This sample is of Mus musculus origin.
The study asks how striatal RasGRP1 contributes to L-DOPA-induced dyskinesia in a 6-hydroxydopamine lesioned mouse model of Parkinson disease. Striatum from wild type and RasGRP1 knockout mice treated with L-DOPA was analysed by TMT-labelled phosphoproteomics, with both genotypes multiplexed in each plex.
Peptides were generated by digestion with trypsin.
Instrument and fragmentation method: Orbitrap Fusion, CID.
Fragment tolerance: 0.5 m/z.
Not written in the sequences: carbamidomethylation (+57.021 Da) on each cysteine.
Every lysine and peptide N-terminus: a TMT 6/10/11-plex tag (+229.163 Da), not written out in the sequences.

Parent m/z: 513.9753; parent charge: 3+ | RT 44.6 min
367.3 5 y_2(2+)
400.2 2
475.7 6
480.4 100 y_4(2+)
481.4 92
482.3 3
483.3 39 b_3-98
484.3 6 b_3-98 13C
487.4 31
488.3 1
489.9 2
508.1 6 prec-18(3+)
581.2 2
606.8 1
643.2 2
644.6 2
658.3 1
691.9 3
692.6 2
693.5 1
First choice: AVT[Phospho]PEKK
Confidence in the match: probable, 85%
Modified residues: phosphorylation on T3 | Monoisotopic mass: 1538.9042 Da | Backbone bonds with an ion: 2 of 6 | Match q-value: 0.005 | From protein: PNMA family member 8B (Pnma8b, G3X9N3) | Location: 595-601 | Protein's organism: Mus musculus | Order taken from the database: A1-T3, P4-E5